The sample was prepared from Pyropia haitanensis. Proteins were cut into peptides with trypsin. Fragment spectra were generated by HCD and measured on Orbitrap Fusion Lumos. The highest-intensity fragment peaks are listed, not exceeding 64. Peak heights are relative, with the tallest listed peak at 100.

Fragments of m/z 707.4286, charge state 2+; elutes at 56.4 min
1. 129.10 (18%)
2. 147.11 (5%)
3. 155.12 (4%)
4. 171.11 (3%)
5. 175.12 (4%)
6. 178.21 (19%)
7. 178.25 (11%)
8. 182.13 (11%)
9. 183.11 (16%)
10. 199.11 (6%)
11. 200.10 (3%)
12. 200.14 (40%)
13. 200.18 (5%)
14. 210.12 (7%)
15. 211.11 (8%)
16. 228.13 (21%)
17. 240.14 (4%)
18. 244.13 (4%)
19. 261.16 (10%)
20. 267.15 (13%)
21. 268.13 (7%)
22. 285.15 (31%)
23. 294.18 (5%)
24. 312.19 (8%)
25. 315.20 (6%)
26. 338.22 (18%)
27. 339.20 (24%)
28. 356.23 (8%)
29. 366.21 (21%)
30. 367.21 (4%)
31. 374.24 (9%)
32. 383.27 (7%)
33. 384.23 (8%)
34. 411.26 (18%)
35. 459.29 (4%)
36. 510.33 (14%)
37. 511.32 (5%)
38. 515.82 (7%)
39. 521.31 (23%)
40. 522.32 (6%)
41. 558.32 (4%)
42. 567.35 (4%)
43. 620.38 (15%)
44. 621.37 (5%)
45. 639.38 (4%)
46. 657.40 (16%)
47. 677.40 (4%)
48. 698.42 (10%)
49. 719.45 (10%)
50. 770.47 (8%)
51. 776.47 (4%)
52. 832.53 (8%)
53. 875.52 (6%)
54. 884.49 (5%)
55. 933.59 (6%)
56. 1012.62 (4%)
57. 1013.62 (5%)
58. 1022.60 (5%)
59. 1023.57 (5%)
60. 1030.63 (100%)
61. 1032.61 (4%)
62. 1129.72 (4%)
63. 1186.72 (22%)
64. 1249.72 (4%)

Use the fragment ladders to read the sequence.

The neutral mass of the precursor (m/z 707.4286, 2+) is 1412.843 Da.

y ions: C-terminus first, starting mass water plus a proton (19.018):
y1 147.11: +128.09 = K
y2 261.16: +114.05 = N
y3 374.24: +113.08 = L/I
y4 521.31: +147.07 = F
y5 620.38: +99.07 = V
y6 719.45: +99.07 = V
y7 832.53: +113.08 = L/I
y8 933.59: +101.06 = T
y9 1030.63: +97.04 = P
y 1186.72: +156.09 = a gap (could be R, or G + V, in either order)
What remains between the final y ion and the whole peptide (MH+)? 227.13 = a gap (could be A + R, or L/I + N, or Q + V, in either order)

b series | from N-terminus | start H+ (1.007):
b2 228.13: +227.12 = a gap (could be A + R, or L/I + N, or Q + V, in either order)
b3 285.15: +57.02 = G
b4 384.23: +99.08 = V

These steps get as far as (227.12 Da)GVPTLVVFLNK, leaving the gaps open. L stands for leucine or isoleucine, which have the same mass.

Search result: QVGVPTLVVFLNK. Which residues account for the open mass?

The gap of 227.12 is QV, calculated 227.127.
Total: 1412.839 Da calculated, 1412.843 Da from the precursor.

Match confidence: 99%
Explained peaks: 129.10 is y1-H2O, 147.11 is y1, 171.11 is PT-CO internal, 199.11 is PT internal, 200.14 is a2, 210.12 is b2-H2O, 211.11 is b2-NH3, 228.13 is b2, 244.13 is y2-NH3, 261.16 is y2, 267.15 is b3-H2O, 268.13 is b3-NH3, 285.15 is b3, 294.18 is PTL-H2O internal, 312.19 is PTL internal, 356.23 is y3-H2O, 366.21 is b4-H2O, 374.24 is y3, 384.23 is b4, 411.26 is VPTL internal, 510.33 is PTLVV internal, 515.82 is y9++, 521.31 is y4, 620.38 is y5, 657.40 is PTLVVF internal, 677.40 is b7-H2O, 698.42 is prec-H2O++, 719.45 is y6, 776.47 is b8-H2O, 832.53 is y7, 875.52 is b9-H2O, 933.59 is y8, 1012.62 is y9-H2O, 1013.62 is y9-NH3, 1022.60 is b10-H2O, 1023.57 is b10-NH3, 1030.63 is y9, 1129.72 is y10, 1186.72 is y11, 1249.72 is b12-H2O